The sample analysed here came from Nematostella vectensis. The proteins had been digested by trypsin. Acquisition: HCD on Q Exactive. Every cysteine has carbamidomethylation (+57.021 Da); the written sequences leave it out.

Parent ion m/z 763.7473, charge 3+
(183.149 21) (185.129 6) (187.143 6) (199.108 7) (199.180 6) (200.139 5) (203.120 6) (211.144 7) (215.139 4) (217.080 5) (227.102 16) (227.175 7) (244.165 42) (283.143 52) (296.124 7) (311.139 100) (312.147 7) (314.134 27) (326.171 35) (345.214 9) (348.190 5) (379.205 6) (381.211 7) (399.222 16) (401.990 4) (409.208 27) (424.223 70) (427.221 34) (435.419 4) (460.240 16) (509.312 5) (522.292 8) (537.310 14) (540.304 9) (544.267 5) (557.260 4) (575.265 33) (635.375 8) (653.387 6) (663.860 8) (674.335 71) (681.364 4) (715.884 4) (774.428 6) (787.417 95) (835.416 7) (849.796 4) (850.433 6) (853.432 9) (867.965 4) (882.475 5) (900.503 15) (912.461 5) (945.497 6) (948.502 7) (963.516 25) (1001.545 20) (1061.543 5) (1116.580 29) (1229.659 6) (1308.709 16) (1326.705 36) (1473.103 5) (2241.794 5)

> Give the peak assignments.
244.17: y2
345.21: y3
460.24: y4
575.27: y5
674.34: y6
787.42: y7
900.50: y8
1001.55: y9
1116.58: y10
1229.66: y11
1326.71: y12
663.86: y12++
311.14: b2
424.22: b3
537.31: b4
850.43: b7
963.52: b8
557.26: y5-H2O
1308.71: y12-H2O
867.97: y16-H2O++
283.14: a2
509.31: a4
183.15: LP-CO internal
187.14: TL-CO internal
199.11: TP internal
199.18: IL-CO internal
211.14: LP internal
215.14: TL internal
217.08: ES internal
227.10: PE internal
227.18: IL internal
296.12: PES-H2O internal
314.13: PES internal
326.17: PLD internal
427.22: LPES internal
540.30: PLDTL internal
653.39: PLDTLL internal

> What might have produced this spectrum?
YFILPESLPLDTLLVDDTPK
Match probability: 0.99

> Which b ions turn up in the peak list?
b2, b3, b4, b7 and b8.

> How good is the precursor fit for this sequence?
Calculated m/z 763.7470 implies an error of +0.4 ppm.

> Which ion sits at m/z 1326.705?
The peak at m/z 1326.705 is assigned to y12, which represents the last 12 residues (PLDTLLVDDTPK), charge 1+.